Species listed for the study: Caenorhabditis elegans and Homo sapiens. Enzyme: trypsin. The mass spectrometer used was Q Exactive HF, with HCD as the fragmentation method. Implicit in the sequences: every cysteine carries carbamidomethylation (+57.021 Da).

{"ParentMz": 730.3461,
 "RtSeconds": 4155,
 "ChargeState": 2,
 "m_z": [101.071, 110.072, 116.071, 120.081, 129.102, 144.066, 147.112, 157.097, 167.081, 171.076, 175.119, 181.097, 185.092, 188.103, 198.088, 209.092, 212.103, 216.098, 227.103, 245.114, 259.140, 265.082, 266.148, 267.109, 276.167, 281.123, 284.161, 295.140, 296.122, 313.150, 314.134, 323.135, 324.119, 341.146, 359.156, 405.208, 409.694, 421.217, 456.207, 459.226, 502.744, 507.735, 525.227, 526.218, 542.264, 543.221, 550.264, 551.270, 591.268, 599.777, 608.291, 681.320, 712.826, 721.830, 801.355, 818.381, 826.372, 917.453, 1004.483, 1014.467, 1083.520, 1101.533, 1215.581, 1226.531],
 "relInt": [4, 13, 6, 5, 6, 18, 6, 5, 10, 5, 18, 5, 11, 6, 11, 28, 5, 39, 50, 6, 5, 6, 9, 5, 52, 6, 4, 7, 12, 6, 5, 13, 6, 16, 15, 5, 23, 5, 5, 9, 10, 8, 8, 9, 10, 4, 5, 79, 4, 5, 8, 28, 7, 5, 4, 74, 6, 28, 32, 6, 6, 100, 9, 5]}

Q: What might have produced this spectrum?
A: [+42.0106]-TTNPSVHEFETR, high

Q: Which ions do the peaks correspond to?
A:
110.072	H immonium
116.071	a1
120.081	F immonium
144.066	b1
157.097	int. PS-28
167.081	int. PS-18
175.119	y1
185.092	int. PS
188.103	int. TN-28
198.088	int. TN-18
212.103	int. NP
216.098	int. TN
227.103	b2-18
245.114	b2
259.140	y2-17
266.148	int. PSV-18
267.109	int. HE
276.167	y2
284.161	int. PSV
295.140	int. TNP-18
313.150	int. TNP
341.146	b3-18
359.156	b3
405.208	y3
409.694	y6^2
421.217	int. PSVH
456.207	b4
459.226	y7^2
502.744	y8^2
525.227	b5-18
526.218	b5-17
542.264	y9-18^2
543.221	int. HEFE
550.264	int. PSVHE
551.270	y9^2
599.777	y10-17^2
608.291	y10^2
681.320	y5
721.830	parent-17^2
801.355	y6-17
818.381	y6
917.453	y7
1004.483	y8
1083.520	y9-18
1101.533	y9
1215.581	y10

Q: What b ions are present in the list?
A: b1, b2, b3 and b4.

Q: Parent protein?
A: Protein F37C4.5 (CELE_ZK1055.7, O76449, Caenorhabditis elegans), residues 2 to 13.

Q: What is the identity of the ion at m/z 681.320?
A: The peak at m/z 681.320 is y5: the last 5 residues (EFETR), charge 1+.

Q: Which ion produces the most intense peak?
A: Assignment for m/z 1101.533: y9, i.e. the last 9 residues (PSVHEFETR), charge 1+.